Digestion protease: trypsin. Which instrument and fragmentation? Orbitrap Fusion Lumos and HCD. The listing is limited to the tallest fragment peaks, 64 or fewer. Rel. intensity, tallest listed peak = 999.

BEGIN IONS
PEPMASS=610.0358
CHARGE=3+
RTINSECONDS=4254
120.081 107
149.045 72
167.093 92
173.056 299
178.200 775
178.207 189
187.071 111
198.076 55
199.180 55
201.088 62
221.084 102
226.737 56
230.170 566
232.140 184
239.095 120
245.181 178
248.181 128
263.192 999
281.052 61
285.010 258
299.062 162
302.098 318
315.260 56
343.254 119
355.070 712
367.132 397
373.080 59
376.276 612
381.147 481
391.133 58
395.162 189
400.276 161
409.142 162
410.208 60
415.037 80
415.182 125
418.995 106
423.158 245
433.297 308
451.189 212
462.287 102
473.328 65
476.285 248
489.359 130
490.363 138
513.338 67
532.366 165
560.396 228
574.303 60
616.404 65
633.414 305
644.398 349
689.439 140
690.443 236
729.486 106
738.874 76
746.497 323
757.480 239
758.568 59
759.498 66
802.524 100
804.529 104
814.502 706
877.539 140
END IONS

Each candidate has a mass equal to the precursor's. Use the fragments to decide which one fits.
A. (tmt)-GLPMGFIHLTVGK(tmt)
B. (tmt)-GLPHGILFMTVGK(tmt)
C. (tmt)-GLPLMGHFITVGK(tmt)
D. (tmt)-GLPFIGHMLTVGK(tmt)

Answer: D ((tmt)-GLPFIGHMLTVGK(tmt)). Matched b and y ions by option: 6 for A, 5 for B, 6 for C and 11 for D.

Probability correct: 0.99
Marked peaks:
120.081: imm. F
230.170: intact tag
376.276: y1+
400.276: b2+
433.297: y2+
476.285: b7++
532.366: y3+
616.404: a4+
633.414: y4+
644.398: b4+
729.486: a5+
746.497: y5+
757.480: b5+
814.502: b6+
877.539: y6+